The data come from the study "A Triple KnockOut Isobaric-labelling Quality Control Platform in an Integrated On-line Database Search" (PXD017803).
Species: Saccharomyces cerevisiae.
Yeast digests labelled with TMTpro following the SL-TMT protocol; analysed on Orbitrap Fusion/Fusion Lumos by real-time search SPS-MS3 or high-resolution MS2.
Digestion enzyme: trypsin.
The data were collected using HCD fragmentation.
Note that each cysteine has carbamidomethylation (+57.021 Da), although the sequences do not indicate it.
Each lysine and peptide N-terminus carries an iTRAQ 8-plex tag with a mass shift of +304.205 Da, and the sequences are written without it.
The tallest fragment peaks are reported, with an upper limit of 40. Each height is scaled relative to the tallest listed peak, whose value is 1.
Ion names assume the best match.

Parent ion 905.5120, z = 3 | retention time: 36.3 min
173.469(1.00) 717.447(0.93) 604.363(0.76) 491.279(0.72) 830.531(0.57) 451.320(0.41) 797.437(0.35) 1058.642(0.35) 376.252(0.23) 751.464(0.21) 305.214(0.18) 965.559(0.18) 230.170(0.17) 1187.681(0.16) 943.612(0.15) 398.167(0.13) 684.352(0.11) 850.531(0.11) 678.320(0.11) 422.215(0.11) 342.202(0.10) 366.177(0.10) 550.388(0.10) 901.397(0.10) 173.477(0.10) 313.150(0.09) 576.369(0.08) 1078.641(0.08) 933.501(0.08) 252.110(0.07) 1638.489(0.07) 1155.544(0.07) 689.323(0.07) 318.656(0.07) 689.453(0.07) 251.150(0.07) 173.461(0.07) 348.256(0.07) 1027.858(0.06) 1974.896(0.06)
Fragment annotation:
* 717.447 = b4
* 604.363 = b3
* 491.279 = b2
* 830.531 = b5
* 451.320 = y1
* 1058.642 = b7
* 376.252 = b1
* 751.464 = y4
* 305.214 = whole tag
* 965.559 = y6
* 1187.681 = b8
* 943.612 = b6
* 850.531 = y5
* 678.320 = int. PTNHLD
* 342.202 = int. DIL
* 366.177 = int. HLD
* 550.388 = y2
* 313.150 = int. PTN
* 576.369 = a3
* 1078.641 = y7
* 252.110 = int. NH
* 689.453 = a4
* 251.150 = int. HL
* 348.256 = a1
Candidates, best first: {"ADILLLDEPTNHLDVSNVK": "99%"}
Modified residues: only the fixed ones
Error: +1.1 ppm
Bond coverage: 14 of 18
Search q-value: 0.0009
From protein: [NU+] prion formation protein 1 (NEW1, Q08972)
Position in protein: 706-724
Measured neutral mass: 2713.514 Da
Order taken from the database: P9-H12, S16-N17